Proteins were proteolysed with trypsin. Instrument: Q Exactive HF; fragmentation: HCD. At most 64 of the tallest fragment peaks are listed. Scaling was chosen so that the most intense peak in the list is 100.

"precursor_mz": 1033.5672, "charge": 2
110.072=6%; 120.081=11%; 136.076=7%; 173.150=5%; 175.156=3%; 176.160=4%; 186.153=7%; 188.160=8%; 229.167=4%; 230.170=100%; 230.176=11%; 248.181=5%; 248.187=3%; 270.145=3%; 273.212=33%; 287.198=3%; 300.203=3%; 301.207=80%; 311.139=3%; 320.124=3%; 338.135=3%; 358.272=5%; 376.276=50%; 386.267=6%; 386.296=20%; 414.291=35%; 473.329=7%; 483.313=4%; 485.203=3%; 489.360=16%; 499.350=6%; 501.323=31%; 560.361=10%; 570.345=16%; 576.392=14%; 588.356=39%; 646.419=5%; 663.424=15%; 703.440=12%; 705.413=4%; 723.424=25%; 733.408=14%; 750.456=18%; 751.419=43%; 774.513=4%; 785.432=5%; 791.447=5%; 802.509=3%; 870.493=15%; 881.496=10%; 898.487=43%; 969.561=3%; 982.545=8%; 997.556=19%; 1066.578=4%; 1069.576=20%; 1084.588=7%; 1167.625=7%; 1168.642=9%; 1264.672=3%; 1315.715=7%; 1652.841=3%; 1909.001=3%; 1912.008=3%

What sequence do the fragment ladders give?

A precursor at m/z 1033.5672 with charge 2+ means a neutral mass of 2065.120 Da.

Reading the y ions from the C-terminus, with water plus a proton (19.018) as the start:
y1 376.276: +357.258 = K(+229.16)
y2 489.360: +113.084 = L/I
y3 576.392: +87.032 = S
y4 663.424: +87.032 = S
y5 750.456: +87.032 = S
y6 881.496: +131.040 = M
y7 982.545: +101.049 = T
y8 1069.576: +87.031 = S
y9 1168.642: +99.066 = V
y10 1315.715: +147.073 = F
y 1652.841: +337.126 = a stretch that the mass alone does not identify
The whole peptide (MH+) lies 413.29 above the last y ion, matching possibly A + L/I, after taking off the terminal +229.16

b ladder, read from the N-terminal end, beginning with a proton (1.007):
b1 301.207: +300.200 = A with the terminal +229.16
b2 414.291: +113.084 = L/I
b3 501.323: +87.032 = S
b4 588.356: +87.033 = S
b5 751.419: +163.063 = Y
b6 898.487: +147.068 = F
b7 997.556: +99.069 = V
b8 1084.588: +87.032 = S

The peptide in the match is [+229.1629]-AISSYFVSTMSSSIK[+229.1629], at 2065.117 Da by calculation. The mass differences alone cannot distinguish L from I.

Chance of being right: 99%
Explained peaks: 120.081 imm F; 136.076 imm Y; 230.170 cleaved tag; 273.212 a1+; 301.207 b1+; 311.139 int. YF; 320.124 int. SSY-H2O; 338.135 int. SSY; 376.276 y1+; 386.296 a2+; 414.291 b2+; 473.329 a3+; 483.313 b3-H2O+; 485.203 int. SSYF; 489.360 y2+; 501.323 b3+; 560.361 a4+; 570.345 b4-H2O+; 576.392 y3+; 588.356 b4+; 663.424 y4+; 723.424 a5+; 733.408 b5-H2O+; 750.456 y5+; 751.419 b5+; 870.493 a6+; 881.496 y6+; 898.487 b6+; 969.561 a7+; 982.545 y7+; 997.556 b7+; 1066.578 b8-H2O+; 1069.576 y8+; 1084.588 b8+; 1167.625 b9-H2O+; 1168.642 y9+; 1315.715 y10+; 1652.841 y13+